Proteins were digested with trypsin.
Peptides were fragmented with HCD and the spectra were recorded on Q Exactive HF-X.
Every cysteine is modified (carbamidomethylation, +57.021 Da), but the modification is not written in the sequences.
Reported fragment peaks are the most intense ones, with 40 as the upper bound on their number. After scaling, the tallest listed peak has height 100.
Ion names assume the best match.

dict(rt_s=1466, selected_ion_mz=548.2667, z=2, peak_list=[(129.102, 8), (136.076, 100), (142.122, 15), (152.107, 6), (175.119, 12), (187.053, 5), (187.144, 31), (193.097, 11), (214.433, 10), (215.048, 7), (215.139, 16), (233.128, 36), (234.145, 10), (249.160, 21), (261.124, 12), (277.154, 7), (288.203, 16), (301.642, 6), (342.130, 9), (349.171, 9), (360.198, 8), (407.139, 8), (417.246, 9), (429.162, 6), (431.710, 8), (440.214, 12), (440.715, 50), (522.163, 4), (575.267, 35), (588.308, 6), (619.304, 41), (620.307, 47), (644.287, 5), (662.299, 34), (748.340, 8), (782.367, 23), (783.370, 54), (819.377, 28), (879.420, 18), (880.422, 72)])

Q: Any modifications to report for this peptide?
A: None to report.

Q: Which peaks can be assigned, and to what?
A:
y1 +R 175.119
y3 +AN 360.198
y5 +LD 588.308
y6 +C 748.340
y7 +A 819.377
b2 +YL 277.154
a2 249.160
imm. Y 136.076

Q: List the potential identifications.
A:
  YLACLDANR: confident, 99%
Probable second peptide in the scan: LTPYSDEIR, 2+, precursor 547.28. Ions: b2 215.139, y2 288.203, y3 417.246, y5 619.304, y6 782.367, y7 879.420